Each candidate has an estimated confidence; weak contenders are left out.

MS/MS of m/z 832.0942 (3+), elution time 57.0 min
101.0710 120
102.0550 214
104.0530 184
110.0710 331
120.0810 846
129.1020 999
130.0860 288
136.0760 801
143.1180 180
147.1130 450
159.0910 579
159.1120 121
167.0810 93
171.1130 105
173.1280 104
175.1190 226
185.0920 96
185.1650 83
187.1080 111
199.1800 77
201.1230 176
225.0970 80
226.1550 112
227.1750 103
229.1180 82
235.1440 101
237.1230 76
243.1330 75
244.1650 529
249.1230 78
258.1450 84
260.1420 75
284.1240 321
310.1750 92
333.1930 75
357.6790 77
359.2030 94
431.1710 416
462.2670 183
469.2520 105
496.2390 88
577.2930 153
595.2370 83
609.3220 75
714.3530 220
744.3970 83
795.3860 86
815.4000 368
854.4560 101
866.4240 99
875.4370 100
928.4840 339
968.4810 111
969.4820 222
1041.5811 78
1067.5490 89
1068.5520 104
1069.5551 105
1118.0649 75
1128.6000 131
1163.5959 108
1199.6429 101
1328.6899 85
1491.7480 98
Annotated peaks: 175.12 y1; 462.27 y4; 577.29 y5; 714.35 y6; 357.68 y6^2; 815.40 y7; 928.48 y8; 1128.60 y10; 1199.64 y11; 1328.69 y12; 1491.75 y13; 1118.06 y19^2; 260.14 b2; 744.40 b6; 875.44 b7; 102.06 imm(E); 104.05 imm(M); 110.07 imm(H); 136.08 imm(Y)
Possible peptides: {"KMLEEIMKYEASILTHDSSIR": 0.99}
Modifications: none
Theoretical neutral mass: 2493.2607 Da
Mass error: +0.0 ppm
Matched intensity: 32%
Cleavages seen: 13 of 20
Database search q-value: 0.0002
From protein: Fibrinogen gamma chain (FGG, P02679)
Taxon: Homo sapiens
Order not shown by the fragments: K1-M2, L3-I6, S12-I13, S18-I20

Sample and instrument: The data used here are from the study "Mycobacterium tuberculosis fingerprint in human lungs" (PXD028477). Species in the dataset: Homo sapiens and Mycobacterium tuberculosis H37Rv. EBC lyophilised; 35 µg protein in 5% SDS, TCEP/chloroacetamide, S-Trap trypsin digestion; nanoLC C18 50 cm, 60 min gradient, Q Exactive HF-X DDA top12 HCD; Mascot search against human and M. tuberculosis H37Rv. Recorded for this sample: material: exhaled breath condensate; extract: total protein, trypsin digest. Peptides were generated by digestion with trypsin. The mass spectrometer used for acquisition was Q Exactive HF-X.